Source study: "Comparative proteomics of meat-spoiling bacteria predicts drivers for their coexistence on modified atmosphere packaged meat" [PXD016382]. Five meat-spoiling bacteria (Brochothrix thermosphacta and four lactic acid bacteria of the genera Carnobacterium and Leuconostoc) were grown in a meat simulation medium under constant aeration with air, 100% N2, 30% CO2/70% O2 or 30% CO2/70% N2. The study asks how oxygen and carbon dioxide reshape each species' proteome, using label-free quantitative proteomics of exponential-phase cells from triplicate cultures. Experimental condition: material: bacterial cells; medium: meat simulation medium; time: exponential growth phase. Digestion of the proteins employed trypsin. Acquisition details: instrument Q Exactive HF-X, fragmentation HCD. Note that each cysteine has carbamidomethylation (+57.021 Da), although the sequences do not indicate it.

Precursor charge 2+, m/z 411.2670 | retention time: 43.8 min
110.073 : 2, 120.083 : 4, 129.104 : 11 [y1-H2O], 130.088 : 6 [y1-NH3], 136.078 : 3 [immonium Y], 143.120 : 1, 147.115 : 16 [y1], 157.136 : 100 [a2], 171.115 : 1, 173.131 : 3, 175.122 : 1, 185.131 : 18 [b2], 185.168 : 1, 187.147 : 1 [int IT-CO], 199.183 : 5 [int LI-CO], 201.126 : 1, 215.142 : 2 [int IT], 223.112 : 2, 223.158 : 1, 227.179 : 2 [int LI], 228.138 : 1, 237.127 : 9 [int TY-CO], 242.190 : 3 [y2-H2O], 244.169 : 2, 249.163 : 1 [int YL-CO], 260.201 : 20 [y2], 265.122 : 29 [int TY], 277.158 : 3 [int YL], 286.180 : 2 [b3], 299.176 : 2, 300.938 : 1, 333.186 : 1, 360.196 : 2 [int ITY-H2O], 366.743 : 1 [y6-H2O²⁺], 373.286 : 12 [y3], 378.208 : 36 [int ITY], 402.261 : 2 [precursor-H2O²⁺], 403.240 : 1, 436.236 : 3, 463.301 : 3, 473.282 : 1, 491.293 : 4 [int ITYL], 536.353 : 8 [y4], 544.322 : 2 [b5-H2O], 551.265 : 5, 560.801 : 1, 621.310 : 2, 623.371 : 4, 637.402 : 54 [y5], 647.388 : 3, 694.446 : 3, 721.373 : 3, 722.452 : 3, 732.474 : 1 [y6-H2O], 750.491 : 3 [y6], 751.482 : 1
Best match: AITYLIK (confidence 0.99)
PTMs: none
Bonds covered: 6 of 6
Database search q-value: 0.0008
Neutral mass: 820.519 Da
Residues whose order the peaks leave open: none